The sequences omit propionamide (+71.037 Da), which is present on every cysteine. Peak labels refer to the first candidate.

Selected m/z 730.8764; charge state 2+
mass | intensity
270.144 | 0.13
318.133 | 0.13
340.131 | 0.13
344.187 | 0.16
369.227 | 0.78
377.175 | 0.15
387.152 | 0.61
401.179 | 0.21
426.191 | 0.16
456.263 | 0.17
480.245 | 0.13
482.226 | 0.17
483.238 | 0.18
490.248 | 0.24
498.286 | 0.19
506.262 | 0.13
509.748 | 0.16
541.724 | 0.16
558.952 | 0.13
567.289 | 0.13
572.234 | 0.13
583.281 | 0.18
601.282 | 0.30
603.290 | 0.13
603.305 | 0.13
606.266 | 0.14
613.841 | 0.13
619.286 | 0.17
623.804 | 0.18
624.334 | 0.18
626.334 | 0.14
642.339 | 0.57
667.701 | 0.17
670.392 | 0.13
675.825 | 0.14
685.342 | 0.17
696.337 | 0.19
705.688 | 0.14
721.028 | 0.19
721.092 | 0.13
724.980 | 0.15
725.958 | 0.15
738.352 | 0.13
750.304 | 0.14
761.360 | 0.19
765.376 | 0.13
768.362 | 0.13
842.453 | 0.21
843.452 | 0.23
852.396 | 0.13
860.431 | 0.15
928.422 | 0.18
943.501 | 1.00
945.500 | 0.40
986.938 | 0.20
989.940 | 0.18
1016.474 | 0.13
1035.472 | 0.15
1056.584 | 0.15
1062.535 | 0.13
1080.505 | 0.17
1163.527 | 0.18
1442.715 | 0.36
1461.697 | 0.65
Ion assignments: 369.227 is y3+ | 456.263 is y4+ | 642.339 is y5+ | 842.453 is y7+ | 943.501 is y8+ | 1056.584 is y9+ | 318.133 is b3+ | 619.286 is b6+ | 624.334 is y5-H2O+ | 613.841 is y11-H2O++ | 387.152 is b4-H2O+ | 601.282 is b6-H2O+
Call: SETSITLSWSPPR
Confidence: almost certain, 99%
Lower-ranked matches: none found
Elemental formula: C64H101N17O22
Calculated mass: 1459.7307 Da
Share of listed intensity explained: 33%
Bond coverage: 7 of 12
Protein match: Receptor-type tyrosine-protein phosphatase S (PTPRS, Q13332)
Location: 537-549
Order taken from the database: S1-T3, L7-S8, P11-R13

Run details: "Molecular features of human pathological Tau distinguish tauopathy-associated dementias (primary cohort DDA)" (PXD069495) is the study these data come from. Sample organism: Homo sapiens. Cortex homogenised, sarkosyl-insoluble fraction isolated by ultracentrifugation, FASP trypsin digestion with acrylamide alkylation, C18 desalting; nanoElute C18 90 min gradient on timsTOF Pro in DDA-PASEF mode. The sample: material: cerebral cortex; clinical group: chronic traumatic encephalopathy; extract: sarkosyl-insoluble fraction. The digestion used trypsin. Mass spectrometer: timsTOF Pro.